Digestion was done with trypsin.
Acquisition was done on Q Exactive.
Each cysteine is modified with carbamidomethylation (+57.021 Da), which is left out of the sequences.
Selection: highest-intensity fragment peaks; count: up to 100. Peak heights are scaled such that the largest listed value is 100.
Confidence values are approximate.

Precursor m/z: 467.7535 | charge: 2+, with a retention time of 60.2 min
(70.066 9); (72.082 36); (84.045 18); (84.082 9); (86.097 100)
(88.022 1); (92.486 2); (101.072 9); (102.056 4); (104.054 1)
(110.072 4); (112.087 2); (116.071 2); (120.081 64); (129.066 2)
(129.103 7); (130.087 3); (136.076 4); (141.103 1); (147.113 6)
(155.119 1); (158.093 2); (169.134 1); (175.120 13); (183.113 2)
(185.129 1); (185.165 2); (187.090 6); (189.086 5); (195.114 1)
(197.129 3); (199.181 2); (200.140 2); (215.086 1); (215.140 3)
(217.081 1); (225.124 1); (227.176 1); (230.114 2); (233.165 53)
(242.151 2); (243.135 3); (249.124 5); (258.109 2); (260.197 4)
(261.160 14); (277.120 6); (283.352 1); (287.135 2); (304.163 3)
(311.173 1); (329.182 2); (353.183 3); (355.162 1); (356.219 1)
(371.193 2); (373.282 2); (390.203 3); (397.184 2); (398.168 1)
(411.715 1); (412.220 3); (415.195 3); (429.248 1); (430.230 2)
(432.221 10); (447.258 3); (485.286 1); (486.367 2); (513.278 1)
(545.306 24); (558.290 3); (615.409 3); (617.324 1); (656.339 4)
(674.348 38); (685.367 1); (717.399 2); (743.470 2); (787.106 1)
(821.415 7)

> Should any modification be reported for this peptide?
No, none to report.

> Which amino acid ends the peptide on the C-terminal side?
Arginine, R.

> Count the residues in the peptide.
It contains 7 residues.

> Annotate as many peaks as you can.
{"175.120": "y1 +R", "304.163": "y2 +E", "432.221": "y3 +Q", "545.306": "y4 +L", "674.348": "y5 +E", "821.415": "y6 +F", "261.160": "b2 +LF", "390.203": "b3 +E", "158.093": "y1-NH3", "287.135": "y2-NH3", "415.195": "y3-NH3", "656.339": "y5-H2O", "233.165": "a2", "215.140": "int EL-CO", "225.124": "int EL-H2O", "230.114": "int QE-CO", "242.151": "int LQ", "243.135": "int EL", "249.124": "int FE-CO", "258.109": "int QE", "277.120": "int FE", "353.183": "int ELQ-H2O", "371.193": "int ELQ", "84.045": "imm. E-H2O", "86.097": "imm. L/I", "101.072": "imm. Q", "102.056": "imm. E", "112.087": "imm. R-NH3", "120.081": "imm. F"}

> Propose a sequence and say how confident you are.
LFELQER - very high
Likely interfering peptide: KAETQVQELLLK, charge 3, m/z 467.28; its peaks: y1 147.113, b2 200.140, y2 260.197, b3 329.182, y3 373.282, b4 430.230, y4 486.367, b5 558.290, y5 615.409, y6 743.470